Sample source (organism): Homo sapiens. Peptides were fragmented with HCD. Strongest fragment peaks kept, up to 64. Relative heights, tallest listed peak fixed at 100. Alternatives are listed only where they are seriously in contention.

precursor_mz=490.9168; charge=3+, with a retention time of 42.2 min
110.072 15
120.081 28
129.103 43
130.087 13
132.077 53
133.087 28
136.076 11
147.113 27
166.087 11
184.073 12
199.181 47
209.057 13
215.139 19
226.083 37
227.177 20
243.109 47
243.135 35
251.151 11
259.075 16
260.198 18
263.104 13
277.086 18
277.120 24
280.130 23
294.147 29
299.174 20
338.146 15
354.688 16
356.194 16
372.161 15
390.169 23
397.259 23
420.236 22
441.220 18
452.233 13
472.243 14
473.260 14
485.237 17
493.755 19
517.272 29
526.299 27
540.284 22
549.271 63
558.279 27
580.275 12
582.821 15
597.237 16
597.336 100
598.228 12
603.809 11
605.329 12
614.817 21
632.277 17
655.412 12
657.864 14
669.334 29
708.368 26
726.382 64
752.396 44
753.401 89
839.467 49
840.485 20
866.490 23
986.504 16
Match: NQIEM(ox)LEAEHLK
Estimated probability: 99%
Modified residues: oxidation on M5
Chemical formula: C62H103N17O22S
Explained intensity: 56%
Species: Homo sapiens
Assigned peaks:
110.072 15 imm. H
120.081 28 n/a
129.103 43 y1-H2O
130.087 13 y1-NH3
132.077 53 n/a
133.087 28 n/a
136.076 11 n/a
147.113 27 y1
166.087 11 n/a
184.073 12 n/a
199.181 47 n/a
209.057 13 n/a
215.139 19 int. IE-CO
226.083 37 b2-NH3
227.177 20 n/a
243.109 47 b2
243.135 35 int. IE
251.151 11 int. HL
259.075 16 int. EM(ox)-H2O
260.198 18 y2
263.104 13 n/a
277.086 18 int. EM(ox)
277.120 24 n/a
280.130 23 n/a
294.147 29 n/a
299.174 20 y5²⁺
338.146 15 int. AEH
354.688 16 y6-H2O²⁺
356.194 16 b3
372.161 15 int. IEM(ox)-H2O
390.169 23 int. IEM(ox)
397.259 23 y3
420.236 22 y7²⁺
441.220 18 n/a
452.233 13 n/a
472.243 14 n/a
473.260 14 n/a
485.237 17 b4
493.755 19 y8²⁺
517.272 29 n/a
526.299 27 y4
540.284 22 n/a
549.271 63 y9-H2O²⁺
558.279 27 y9²⁺
580.275 12 n/a
582.821 15 y10-CH4SO²⁺
597.237 16 n/a
597.336 100 y5
598.228 12 n/a
603.809 11 n/a
605.329 12 n/a
614.817 21 y10²⁺
632.277 17 b5
655.412 12 n/a
657.864 14 n/a
669.334 29 n/a
708.368 26 y6-H2O
726.382 64 y6
752.396 44 n/a
753.401 89 n/a
839.467 49 y7
840.485 20 n/a
866.490 23 n/a
986.504 16 y8